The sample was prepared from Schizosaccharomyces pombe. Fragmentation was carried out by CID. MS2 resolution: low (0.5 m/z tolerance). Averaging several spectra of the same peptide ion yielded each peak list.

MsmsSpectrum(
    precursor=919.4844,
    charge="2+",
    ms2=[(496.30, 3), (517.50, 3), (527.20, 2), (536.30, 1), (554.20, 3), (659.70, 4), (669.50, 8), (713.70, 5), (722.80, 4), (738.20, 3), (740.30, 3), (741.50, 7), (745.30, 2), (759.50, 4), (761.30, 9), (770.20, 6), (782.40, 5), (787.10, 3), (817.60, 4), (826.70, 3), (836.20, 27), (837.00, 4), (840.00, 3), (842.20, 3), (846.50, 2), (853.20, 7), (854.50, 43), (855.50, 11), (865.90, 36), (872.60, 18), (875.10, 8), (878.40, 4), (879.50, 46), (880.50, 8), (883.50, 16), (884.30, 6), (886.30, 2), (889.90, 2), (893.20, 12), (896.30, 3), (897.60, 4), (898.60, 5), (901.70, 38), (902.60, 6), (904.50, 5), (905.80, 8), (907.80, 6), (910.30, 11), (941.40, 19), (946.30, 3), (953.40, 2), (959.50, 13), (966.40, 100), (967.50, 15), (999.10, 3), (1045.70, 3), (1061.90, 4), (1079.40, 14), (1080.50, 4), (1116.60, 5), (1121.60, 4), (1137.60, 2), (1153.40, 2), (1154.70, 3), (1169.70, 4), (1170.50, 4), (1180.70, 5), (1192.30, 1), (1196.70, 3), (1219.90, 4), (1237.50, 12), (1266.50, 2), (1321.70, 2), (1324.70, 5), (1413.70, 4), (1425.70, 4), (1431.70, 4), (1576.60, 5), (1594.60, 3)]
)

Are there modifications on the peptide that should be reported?
Yes, it carries oxidation on M14.

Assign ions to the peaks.
966.40 is y8, 879.50 is y7, 854.50 is b9-H2O, 941.40 is b10-H2O, 872.60 is b9, 967.50 is y8 M+1, 1079.40 is y9, 959.50 is b10, 1237.50 is y11, 855.50 is b9-H2O M+1, 910.30 is prec-H2O²⁺, 880.50 is y7 M+1, 741.50 is b8-H2O, 1324.70 is y12, 1180.70 is y10, 782.40 is y6, 1425.70 is y13, 759.50 is b8, 1080.50 is y9 M+1, 1413.70 is b14-H2O, 1431.70 is b14, 1169.70 is b12, 496.30 is b5-H2O, 554.20 is y4, 536.30 is y4-H2O

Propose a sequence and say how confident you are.
SVIITSGTLSPLDM(ox)YPK
Certainty: near certain, 99%

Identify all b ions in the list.
b8, b9, b10, b12 and b14.

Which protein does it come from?
General transcription and DNA repair factor IIH helicase subunit XPD (rad15, P26659), residues 452 to 468.